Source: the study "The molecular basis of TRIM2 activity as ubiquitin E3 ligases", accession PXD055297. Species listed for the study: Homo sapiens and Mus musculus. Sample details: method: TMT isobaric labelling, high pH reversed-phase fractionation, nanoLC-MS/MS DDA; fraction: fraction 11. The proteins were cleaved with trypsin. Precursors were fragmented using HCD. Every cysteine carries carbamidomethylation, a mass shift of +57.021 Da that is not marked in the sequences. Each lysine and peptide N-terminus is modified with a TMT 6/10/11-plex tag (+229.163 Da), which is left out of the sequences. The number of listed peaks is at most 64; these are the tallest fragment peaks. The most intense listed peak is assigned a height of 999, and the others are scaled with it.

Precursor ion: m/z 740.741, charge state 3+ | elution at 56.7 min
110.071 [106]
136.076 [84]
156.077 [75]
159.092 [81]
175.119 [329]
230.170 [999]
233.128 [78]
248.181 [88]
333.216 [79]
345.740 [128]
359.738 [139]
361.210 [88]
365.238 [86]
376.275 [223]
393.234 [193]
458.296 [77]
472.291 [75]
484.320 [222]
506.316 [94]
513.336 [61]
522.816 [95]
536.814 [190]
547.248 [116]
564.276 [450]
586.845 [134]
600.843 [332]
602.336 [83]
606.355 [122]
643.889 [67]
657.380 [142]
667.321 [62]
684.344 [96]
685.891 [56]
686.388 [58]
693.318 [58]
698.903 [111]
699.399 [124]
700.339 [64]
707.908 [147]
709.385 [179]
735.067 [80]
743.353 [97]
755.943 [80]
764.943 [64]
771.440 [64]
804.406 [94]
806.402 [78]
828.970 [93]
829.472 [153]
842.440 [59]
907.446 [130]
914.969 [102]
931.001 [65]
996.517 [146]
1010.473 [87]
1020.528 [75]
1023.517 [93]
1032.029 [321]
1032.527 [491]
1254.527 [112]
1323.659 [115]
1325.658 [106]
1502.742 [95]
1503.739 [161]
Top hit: MKPQEQLTLEPYER 99%
Modified residues: only the fixed ones
Share of listed intensity explained: 49%
Backbone bonds with an ion: 10 of 13
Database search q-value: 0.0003
Precursor neutral mass: 2219.201 Da
Termini: one end was not made by the enzyme
Stretches of unproven order: P3-Q4, P11-E13
Fragment annotation: 230.170 = cleaved tag; 564.276 = y4; 600.843 = b6(2+); 175.119 = y1; 536.814 = b5(2+); 1503.739 = y12 13C; 829.472 = b10(2+) 13C; 707.908 = b8(2+); 657.380 = b7(2+); 359.738 = b2(2+); 907.446 = y7; 699.399 = b8-17(2+); 547.248 = y4-17; 698.903 = b8-18(2+); 1502.742 = y12; 828.970 = b10(2+); 361.210 = b1; 136.076 = Imm-Y; 755.943 = b9-17(2+); 735.067 = precursor-17(3+); 333.216 = a1; 806.402 = y6; 1020.528 = y8; 472.291 = b4(2+); 693.318 = y5